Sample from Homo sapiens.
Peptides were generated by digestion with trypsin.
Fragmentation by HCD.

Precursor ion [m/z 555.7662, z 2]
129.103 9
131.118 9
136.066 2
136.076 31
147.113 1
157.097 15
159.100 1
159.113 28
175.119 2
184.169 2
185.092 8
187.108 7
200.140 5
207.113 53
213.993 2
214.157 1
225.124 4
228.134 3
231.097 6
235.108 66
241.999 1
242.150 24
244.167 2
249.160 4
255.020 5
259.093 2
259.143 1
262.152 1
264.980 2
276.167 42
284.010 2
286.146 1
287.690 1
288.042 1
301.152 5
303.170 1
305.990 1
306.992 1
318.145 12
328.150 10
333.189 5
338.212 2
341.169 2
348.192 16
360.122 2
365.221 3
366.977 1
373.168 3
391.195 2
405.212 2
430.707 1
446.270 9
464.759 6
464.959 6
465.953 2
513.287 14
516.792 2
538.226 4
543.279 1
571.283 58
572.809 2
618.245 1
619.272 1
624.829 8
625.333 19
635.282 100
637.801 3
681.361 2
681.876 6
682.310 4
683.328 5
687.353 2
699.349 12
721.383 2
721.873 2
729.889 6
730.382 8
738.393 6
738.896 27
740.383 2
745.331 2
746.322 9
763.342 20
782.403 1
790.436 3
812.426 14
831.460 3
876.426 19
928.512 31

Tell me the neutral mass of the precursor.
1109.518 Da, the result of (m/z minus 1.00728) times 2.

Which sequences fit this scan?
AYLQPM[Oxidation]DTR
Match confidence: 99%

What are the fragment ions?
175.12 y1; 276.17 y2; 391.20 y3; 538.23 y4; 635.28 y5; 318.15 y5++; 763.34 y6; 876.43 y7; 235.11 b2; 348.19 b3; 259.14 y2-NH3; 571.28 y5-CH4SO; 286.15 y5-CH4SO++; 745.33 y6-H2O; 746.32 y6-NH3; 373.17 y6-H2O++; 812.43 y7-CH4SO; 207.11 a2; 214.16 LQ-CO internal; 242.15 LQ internal; 360.12 PM[Oxidation]D internal; 405.21 YLQ internal; 136.08 imm Y

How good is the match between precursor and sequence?
Compared with the calculated m/z (555.7660), the error amounts to +0.3 ppm.

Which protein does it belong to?
Trafficking protein particle complex subunit 13 (TRAPPC13, A5PLN9), residues 241 to 249.